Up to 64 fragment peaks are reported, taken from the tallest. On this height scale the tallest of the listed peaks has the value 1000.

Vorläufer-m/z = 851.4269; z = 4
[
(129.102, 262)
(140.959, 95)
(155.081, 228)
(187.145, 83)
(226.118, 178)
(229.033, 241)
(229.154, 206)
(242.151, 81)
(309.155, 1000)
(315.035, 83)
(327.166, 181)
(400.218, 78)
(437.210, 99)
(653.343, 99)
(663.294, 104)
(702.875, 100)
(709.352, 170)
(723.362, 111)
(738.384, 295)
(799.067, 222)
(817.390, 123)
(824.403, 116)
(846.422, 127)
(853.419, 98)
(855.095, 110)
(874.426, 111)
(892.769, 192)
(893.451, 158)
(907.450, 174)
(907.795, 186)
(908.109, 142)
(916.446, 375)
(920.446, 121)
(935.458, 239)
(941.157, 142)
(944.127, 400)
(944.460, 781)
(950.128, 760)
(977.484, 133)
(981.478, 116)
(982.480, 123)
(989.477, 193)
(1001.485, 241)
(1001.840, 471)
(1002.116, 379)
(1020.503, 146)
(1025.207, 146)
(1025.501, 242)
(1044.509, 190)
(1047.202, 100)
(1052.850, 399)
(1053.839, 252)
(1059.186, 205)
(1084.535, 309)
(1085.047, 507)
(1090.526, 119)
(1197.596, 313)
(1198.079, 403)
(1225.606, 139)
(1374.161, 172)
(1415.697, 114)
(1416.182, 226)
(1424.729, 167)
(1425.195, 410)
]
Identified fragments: y2 +LP = 229.154; y31+++ = 1001.840; b4 = 400.218; b7 +PPD = 709.352; b21++ = 1084.535; b21+++ = 723.362; b23++ +PE = 1197.596; b27+++ = 892.769; b28++ +A = 1374.161; b28+++ = 916.446; b29+++ +T = 950.128; b30+++ +P = 982.480; b31+++ +G = 1001.485; b29-H2O++ = 1415.697; b29-NH3++ = 1416.182; internal-PAG = 226.118; internal-SPAA = 327.166
Candidates, best first:
  KSPSPPDGSPAATPEIRVNHEPEPAGGATPGATLP 90%
Modifications: none
Formula: C147H232N42O51
Calculated monoisotopic mass: 3401.6852 Da
Explained intensity: 29%
Bond coverage: 10 of 34
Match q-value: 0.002
From protein: Myc box-dependent-interacting protein 1 (BIN1, O00499)
Protein positions: 295-329
Protein's organism: Homo sapiens
Precursor neutral mass: 3401.678 Da

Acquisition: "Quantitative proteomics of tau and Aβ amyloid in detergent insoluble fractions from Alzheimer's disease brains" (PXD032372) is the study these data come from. The specimen is from Homo sapiens. Digestion of the proteins employed Lys-N. Run on Orbitrap Eclipse, fragmented with HCD.